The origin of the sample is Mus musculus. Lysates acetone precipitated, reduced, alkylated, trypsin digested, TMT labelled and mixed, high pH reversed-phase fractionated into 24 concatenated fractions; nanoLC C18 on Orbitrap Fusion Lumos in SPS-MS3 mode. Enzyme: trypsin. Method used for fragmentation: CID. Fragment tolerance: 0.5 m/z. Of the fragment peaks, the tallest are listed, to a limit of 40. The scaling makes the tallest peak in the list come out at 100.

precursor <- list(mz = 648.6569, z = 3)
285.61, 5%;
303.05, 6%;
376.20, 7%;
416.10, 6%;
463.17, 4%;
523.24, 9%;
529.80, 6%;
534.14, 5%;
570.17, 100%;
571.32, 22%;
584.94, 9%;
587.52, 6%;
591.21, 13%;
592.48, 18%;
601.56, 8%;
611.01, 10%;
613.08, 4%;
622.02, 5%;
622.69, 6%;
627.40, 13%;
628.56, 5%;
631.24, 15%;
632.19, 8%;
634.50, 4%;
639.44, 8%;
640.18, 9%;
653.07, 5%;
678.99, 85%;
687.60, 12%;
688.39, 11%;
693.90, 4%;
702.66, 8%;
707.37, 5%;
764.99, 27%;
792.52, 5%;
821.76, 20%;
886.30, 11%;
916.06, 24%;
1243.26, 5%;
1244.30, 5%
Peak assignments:
ion	m/z
y5	570.17
y5 2+	285.61
y12 2+	707.37
y13 2+	764.99
y15 2+	886.30
b3	416.10
b8 2+	523.24
b11 2+	687.60
y11-H2O 2+	634.50
b11-H2O 2+	678.99
b10 2+ or a5	631.24
y14 2+ or b14 2+	821.76
y5 isotope	571.32
Peptide: (ac)-MEIDQC(cam)LLESLPLGQR
Estimated confidence: strong
Modified residues: acetylation on the N-terminus and carbamidomethylation on C6; Elemental formula: C82H138N22O28S2; Calculated monoisotopic mass: 1942.9492 Da; Mass error: -0.2 ppm; Intensity explained: 60%; Protein match: Unconventional myosin-XVI (Myo16, Q5DU14); Location: 1-16; Neutral mass: 1942.949 Da; Order not shown by the fragments: E2-I3, Q5-L8, E9-L11, P12-R16